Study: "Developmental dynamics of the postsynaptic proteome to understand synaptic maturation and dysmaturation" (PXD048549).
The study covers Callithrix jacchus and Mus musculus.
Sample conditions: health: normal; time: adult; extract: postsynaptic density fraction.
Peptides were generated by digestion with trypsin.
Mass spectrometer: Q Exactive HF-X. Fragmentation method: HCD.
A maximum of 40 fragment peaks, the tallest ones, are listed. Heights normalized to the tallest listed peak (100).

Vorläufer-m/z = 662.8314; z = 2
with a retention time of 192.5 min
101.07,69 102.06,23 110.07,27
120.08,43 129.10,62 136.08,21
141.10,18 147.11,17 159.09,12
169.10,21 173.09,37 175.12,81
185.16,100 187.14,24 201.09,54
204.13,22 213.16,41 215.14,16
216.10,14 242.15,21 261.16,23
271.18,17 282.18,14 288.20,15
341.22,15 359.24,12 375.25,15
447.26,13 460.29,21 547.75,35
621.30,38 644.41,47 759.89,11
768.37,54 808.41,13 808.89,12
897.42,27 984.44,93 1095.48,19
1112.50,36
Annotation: 175.12 y1 +R, 288.20 y2 +I, 359.24 y3 +A, 460.29 y4 +T, 621.30 y5 +C[Carboxymethyl], 768.37 y6 +F, 897.42 y7 +E, 984.44 y8 +S, 1112.50 y9 +Q, 213.16 b2 +VL, 341.22 b3 +Q, 271.18 y2-NH3, 1095.48 y9-NH3, 547.75 y9-H2O++, 185.16 a2, 173.09 int TA, 216.10 int QS, 242.15 int LQ, 101.07 Q immonium, 102.06 E immonium, 120.08 F immonium
Best candidate: VLQSEFC[Carboxymethyl]TAIR, probability 0.99
Mods: carboxymethylation on C7; Precursor error: -0.8 ppm; Share of listed intensity explained: 65%; Bond coverage: 9 of 10; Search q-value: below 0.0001; Observed mass: 1323.648 Da; Residues whose order the peaks leave open: V1-L2